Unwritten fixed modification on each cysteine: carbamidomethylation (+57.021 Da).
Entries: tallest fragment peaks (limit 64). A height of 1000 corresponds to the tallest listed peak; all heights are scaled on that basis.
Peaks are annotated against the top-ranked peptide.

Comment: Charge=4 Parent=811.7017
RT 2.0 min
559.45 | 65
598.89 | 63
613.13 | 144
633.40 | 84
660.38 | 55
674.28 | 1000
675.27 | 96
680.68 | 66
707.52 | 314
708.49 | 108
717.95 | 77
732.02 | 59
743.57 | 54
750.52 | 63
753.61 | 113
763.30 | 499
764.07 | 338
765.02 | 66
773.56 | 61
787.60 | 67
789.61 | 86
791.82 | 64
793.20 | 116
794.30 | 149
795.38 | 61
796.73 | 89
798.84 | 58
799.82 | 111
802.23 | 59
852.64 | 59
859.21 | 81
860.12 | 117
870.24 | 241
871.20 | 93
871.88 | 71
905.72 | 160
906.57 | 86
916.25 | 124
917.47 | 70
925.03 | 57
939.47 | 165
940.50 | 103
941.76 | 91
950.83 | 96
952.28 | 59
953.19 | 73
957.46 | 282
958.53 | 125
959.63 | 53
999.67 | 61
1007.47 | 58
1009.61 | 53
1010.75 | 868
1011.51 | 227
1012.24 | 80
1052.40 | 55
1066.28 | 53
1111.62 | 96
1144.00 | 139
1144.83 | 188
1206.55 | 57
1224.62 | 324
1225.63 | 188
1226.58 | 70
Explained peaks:
| m/z | ion |
|---|---|
| 707.52 | y13++ |
| 870.24 | y16++ +IVL |
| 905.72 | y17++ +A |
| 1010.75 | y19++ +PL |
| 674.28 | y19+++ |
| 763.30 | y22+++ +PGI |
| 633.40 | b6 |
| 957.46 | b10 |
| 1111.62 | b12 +PG |
| 1224.62 | b13 +I |
| 753.61 | b16++ +PLA |
| 916.25 | b19++ +IVL |
| 939.47 | b10-H2O |
| 940.50 | b10-H2O isotope |
| 958.53 | b10 isotope |
| 1225.63 | b13 isotope |
Sequences that fit:
1) FIDVGTGPGLPGIPLAIVLPDAHFTLLDSLGK, good, 90%
Chemical formula: C153H243N35O42
Precursor error: -5.5 ppm
Explained intensity: 53%
Observed mass: 3242.778 Da
Stretches of unproven order: F1-T6, G7-L10, P11-G12, P14-L15, I17-L19, P20-K32

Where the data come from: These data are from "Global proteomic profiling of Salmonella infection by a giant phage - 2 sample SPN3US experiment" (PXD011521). Enzyme used for proteolysis: trypsin. The instrument was LTQ Orbitrap Velos. Low-resolution MS/MS; allow 0.5 m/z on fragment masses.